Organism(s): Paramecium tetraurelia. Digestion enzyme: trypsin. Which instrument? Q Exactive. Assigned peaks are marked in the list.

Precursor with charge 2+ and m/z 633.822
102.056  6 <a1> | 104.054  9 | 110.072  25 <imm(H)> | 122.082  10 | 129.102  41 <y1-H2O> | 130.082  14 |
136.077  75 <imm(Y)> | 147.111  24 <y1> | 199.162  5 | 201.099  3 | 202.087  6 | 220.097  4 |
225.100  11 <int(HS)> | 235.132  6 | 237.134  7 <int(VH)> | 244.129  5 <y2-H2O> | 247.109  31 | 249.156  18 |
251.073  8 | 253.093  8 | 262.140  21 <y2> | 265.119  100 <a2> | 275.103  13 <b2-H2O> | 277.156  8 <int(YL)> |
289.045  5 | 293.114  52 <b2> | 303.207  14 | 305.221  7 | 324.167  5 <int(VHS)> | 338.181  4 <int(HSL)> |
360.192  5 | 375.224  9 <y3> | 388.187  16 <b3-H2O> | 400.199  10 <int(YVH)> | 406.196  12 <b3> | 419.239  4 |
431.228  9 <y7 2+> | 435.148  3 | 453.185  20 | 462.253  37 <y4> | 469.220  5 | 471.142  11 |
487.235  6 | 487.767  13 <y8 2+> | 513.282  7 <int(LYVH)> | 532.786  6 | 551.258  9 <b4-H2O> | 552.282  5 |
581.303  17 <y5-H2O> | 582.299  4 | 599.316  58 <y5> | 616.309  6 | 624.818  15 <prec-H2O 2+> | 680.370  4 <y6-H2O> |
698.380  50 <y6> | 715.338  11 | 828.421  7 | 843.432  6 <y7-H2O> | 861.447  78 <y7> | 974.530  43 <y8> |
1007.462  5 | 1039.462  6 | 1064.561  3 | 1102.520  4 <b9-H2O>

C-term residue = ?
The residue is lysine (K).

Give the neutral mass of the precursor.
1265.629 Da, calculated as (m/z − 1.00728) × 2.

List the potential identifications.
EYLYVHSLDK
Posterior probability: 99%
Lower-ranked matches: none close

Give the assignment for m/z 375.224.
Peak at m/z 375.224, assigned y3: the last 3 residues (LDK), charge 1+.